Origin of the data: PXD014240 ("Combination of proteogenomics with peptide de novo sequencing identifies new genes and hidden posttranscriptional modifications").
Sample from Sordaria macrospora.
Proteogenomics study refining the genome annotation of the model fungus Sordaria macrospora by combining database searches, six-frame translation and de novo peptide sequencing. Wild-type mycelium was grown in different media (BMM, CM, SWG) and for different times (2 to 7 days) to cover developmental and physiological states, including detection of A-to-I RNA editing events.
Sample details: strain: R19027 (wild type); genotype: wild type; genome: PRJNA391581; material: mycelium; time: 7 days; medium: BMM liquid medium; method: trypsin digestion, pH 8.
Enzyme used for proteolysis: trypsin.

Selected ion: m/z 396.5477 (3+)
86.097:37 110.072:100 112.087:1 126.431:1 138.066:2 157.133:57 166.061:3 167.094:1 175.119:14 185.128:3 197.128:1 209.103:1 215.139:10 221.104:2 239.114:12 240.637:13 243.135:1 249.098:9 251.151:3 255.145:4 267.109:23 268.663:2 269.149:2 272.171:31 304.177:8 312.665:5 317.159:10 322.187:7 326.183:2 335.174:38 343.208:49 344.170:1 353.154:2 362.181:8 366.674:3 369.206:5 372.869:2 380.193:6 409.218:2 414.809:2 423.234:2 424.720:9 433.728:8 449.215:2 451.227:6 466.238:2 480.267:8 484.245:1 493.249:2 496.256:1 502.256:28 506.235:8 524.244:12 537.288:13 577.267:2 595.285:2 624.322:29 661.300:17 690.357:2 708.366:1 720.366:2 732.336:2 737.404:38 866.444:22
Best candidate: AIHELSGHAPR 99%
PTMs: none | Chemical formula: C51H82N18O15 | Monoisotopic mass: 1186.6207 Da | Error: +0.5 ppm | Cleavages seen: 10 of 10 | Protein match: D-serine dehydratase-like domain-containing protein (SMACR_05804, A0A8S8ZMR6) | Position in protein: 158-168 | Measured neutral mass: 1186.621 Da
Marked peaks: 175.12 = y1, 272.17 = y2, 343.21 = y3, 480.27 = y4, 240.64 = y4²⁺, 537.29 = y5, 269.15 = y5²⁺, 624.32 = y6, 312.67 = y6²⁺, 737.40 = y7, 369.21 = y7²⁺, 866.44 = y8, 433.73 = y8²⁺, 502.26 = y9²⁺, 335.17 = y9³⁺, 372.87 = y10³⁺, 185.13 = b2, 322.19 = b3, 451.23 = b4, 708.37 = b7, 255.15 = y2-NH3, 424.72 = y8-H2O²⁺, 493.25 = y9-H2O²⁺, 304.18 = b3-H2O, 690.36 = b7-H2O, 157.13 = a2, 423.23 = a4, 209.10 = int(HA), 215.14 = int(EL-CO), 239.11 = int(HE-CO), 243.14 = int(EL), 249.10 = int(HE-H2O), 251.15 = int(IH), 267.11 = int(HE), 353.15 = int(SGHA), 362.18 = int(IHE-H2O), 380.19 = int(IHE), 86.10 = imm L/I, 110.07 = imm H, 112.09 = imm R-NH3